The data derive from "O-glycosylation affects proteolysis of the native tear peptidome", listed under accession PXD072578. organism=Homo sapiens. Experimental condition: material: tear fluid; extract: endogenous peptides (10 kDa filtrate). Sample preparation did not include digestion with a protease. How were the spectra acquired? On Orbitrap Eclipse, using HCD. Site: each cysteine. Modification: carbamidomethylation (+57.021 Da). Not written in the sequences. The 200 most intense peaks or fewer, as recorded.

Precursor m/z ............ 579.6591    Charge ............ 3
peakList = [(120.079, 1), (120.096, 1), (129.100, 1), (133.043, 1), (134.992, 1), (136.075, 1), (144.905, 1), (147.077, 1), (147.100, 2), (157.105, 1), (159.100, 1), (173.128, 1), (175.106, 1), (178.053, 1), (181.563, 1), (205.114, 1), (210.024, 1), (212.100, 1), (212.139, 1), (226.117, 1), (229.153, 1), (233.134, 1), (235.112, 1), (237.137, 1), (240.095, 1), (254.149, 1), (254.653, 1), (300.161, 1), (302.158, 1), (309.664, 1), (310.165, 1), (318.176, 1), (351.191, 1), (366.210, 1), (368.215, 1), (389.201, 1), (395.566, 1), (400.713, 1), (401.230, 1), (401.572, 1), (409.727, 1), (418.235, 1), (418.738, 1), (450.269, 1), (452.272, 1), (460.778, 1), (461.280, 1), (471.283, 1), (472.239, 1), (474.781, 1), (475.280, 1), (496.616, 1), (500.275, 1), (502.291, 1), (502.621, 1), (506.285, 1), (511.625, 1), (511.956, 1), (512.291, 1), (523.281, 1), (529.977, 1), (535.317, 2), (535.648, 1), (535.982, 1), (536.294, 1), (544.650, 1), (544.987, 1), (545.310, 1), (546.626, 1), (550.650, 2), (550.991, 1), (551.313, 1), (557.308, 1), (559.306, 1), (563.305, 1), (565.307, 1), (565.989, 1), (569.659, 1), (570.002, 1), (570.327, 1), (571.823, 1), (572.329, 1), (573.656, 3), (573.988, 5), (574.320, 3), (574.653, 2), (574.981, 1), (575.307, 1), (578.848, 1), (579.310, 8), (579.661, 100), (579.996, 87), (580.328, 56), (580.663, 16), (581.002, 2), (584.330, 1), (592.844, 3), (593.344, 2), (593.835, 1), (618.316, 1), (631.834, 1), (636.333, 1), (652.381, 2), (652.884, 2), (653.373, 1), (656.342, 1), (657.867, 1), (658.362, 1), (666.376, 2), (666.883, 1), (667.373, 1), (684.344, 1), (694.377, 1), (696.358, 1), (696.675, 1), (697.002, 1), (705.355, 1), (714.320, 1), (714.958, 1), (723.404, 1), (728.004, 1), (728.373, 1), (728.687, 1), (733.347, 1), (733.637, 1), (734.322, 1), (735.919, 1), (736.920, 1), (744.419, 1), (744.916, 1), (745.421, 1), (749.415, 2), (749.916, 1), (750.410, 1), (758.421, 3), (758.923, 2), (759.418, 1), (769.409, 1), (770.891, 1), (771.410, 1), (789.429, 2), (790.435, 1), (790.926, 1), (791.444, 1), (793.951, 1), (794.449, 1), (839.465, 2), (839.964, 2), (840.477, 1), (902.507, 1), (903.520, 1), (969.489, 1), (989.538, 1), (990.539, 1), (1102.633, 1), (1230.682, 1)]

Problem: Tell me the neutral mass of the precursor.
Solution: In daltons, 1735.955, from (m/z − 1.00728) × 3.

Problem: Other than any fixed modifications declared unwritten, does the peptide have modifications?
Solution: No, there is none to report.

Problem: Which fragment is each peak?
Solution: 205.114 y2 +VS, 389.201 y4 +PS, 789.429 y7 +PRF, 902.507 y8 +L, 989.538 y9 +S, 1102.633 y10 +L, 1230.682 y11 +Q, 790.926 y14 2+ +GHR, 351.191 b3 +RGH, 254.149 b4 2+ +R, 318.176 b5 2+ +Q, 418.235 b7 2+ +LS, 474.781 b8 2+ +L, 723.404 b12 2+, 771.410 y7-H2O, 618.316 b5-NH3, 309.664 b5-NH3 2+, 366.210 b6-NH3 2+, 409.727 b7-NH3 2+, 592.844 b10-NH3 2+, 666.376 b11-NH3 2+, 758.421 b13-NH3 2+, 573.656 precursor-H2O 3+, 573.988 precursor-NH3 3+, 579.661 precursor 3+, 401.230 int. PRF, 120.079 immonium F, 254.653 b4 2+ M+1, 310.165 b5-NH3 2+ M+1, 418.738 b7 2+ M+1, 475.280 b8 2+ M+1, 574.320 precursor-NH3 3+ M+1, 574.653 precursor-NH3 3+ M+2, 579.996 precursor 3+ M+1, 580.328 precursor 3+ M+2, 580.663 precursor 3+ M+3, 593.344 b10-NH3 2+ M+1, 666.883 b11-NH3 2+ M+1, 758.923 b13-NH3 2+ M+1, 759.418 b13-NH3 2+ M+2, 790.435 y7 M+1, 791.444 y7 M+2, 990.539 y9 M+1

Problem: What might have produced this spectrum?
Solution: RGHRQLSLPRFPSVS (confidence 98%)

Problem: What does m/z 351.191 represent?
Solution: The annotation at m/z 351.191 is b3, which stands for the first 3 residues (RGH), charge 1+.

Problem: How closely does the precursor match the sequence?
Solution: The m/z should be 579.6604 in theory, so the error is -2.3 ppm.